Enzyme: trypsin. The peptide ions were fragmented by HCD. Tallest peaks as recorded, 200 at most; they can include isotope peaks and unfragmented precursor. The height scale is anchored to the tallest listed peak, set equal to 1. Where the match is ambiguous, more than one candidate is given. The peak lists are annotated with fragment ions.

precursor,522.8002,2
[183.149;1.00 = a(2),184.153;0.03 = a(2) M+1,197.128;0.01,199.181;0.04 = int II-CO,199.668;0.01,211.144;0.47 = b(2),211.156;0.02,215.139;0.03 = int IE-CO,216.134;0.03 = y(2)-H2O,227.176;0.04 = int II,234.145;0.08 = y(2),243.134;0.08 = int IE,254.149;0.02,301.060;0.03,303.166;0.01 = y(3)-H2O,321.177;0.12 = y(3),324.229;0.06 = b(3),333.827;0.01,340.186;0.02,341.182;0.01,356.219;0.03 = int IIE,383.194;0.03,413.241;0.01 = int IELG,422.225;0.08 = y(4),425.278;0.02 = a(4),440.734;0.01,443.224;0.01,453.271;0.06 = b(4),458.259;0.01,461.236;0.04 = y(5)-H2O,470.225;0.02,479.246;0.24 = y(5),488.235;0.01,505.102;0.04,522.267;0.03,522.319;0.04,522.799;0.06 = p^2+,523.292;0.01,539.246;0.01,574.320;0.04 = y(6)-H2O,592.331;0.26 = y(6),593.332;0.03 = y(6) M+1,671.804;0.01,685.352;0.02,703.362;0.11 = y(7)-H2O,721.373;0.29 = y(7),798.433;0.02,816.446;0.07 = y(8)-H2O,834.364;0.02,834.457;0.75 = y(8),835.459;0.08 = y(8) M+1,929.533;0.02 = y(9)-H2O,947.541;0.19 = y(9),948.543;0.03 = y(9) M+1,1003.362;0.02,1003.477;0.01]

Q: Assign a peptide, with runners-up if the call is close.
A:
* PIIELGTSSK: 99%

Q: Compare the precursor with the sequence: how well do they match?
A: Theoretical m/z 522.8004; mass error -0.4 ppm.

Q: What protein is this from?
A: Isocitrate dehydrogenase [NADP] (icd, Q8KFH5), residues 556 to 565.

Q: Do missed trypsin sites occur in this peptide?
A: The peptide contains none.

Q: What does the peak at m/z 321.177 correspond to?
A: The identity of the m/z 321.177 peak is y(3): the last 3 residues (SSK), charge 1+.